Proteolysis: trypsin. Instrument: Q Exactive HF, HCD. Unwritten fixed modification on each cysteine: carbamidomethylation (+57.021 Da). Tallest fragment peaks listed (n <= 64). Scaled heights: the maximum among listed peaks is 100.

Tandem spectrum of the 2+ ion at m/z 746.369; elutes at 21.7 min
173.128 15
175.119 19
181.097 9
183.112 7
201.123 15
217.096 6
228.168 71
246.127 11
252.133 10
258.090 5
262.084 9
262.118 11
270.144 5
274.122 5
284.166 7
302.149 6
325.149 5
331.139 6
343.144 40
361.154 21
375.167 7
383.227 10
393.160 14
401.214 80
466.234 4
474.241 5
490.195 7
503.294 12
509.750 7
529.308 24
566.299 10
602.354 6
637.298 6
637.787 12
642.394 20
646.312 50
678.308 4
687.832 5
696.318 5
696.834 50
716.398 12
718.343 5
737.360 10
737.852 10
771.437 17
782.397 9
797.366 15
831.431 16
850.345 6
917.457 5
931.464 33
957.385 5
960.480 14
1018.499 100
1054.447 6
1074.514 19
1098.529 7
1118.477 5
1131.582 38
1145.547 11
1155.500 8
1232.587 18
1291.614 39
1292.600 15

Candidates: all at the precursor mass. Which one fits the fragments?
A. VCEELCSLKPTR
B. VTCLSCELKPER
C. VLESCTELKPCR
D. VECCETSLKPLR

Option B. Match counts for b and y ions: 2 for A, 18 for B, 2 for C and 2 for D.

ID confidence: 99%
Peak annotations: y8 1018.499; y3 401.214; y11²⁺ 696.834; y10²⁺ 646.312; b3-H2O 343.144; y10 1291.614; y9 1131.582; y7 931.464; y4 529.308; b3 361.154; y5 642.394; y1 175.119; y6 771.437; a2 173.128; b2 201.123; internal CL-CO 246.127; y9²⁺ 566.299; precursor-H2O²⁺ 737.360; precursor-NH3²⁺ 737.852; internal TC 262.084; internal TCL 375.167; y8²⁺ 509.750; b2-H2O 183.112; internal LSCE 490.195; y10-H2O²⁺ 637.298; b7 850.345; b4 474.241; y11-H2O²⁺ 687.832; internal CL 274.122; y7²⁺ 466.234
Probable co-eluting peptide: FNSANEDNVTQVR, 2+, precursor 747.35. Ions: b2 262.118; y4 503.294; y7 831.431; y8 960.480; y9 1074.514; y10 1145.547; y11 1232.587